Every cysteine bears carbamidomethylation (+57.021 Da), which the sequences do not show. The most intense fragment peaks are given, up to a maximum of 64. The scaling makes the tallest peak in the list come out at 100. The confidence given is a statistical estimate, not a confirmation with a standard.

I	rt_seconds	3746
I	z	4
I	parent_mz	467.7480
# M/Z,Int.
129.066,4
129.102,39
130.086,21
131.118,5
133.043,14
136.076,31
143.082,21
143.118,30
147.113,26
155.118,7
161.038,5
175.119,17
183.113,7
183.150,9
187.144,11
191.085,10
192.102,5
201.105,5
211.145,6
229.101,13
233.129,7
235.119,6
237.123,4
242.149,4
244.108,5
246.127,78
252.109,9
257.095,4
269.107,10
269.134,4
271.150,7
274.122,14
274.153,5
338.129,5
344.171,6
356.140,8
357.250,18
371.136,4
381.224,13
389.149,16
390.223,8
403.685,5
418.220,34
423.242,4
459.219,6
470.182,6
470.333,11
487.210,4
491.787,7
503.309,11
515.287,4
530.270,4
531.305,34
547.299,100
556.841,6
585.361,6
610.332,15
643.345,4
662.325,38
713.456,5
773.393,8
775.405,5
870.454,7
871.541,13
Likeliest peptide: SMHNQGTLQSAKDLPIK
Confidence: 99%
Chemical formula: C79H134N24O26S
Precursor mass error: +0.4 ppm
Share of listed intensity explained: 20%
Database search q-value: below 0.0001
Order not shown by the fragments: S1-H3, Q5-T7, L8-A11, P15-I16
Peak labels: 129.102 y1-H2O, 130.086 y1-NH3, 147.113 y1, 191.085 a2, 338.129 b3-H2O, 356.140 b3, 357.250 y3, 470.182 b4, 470.333 y4, 491.787 y9-NH3++, 556.841 y10++, 585.361 y5, 713.456 y6

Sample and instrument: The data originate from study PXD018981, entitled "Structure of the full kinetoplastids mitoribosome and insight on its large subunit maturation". The study covers Leishmania tarentolae and Trypanosoma cruzi cruzi. The digest was prepared with trypsin. The peptide ions were fragmented by HCD; the mass spectrometer was Q Exactive.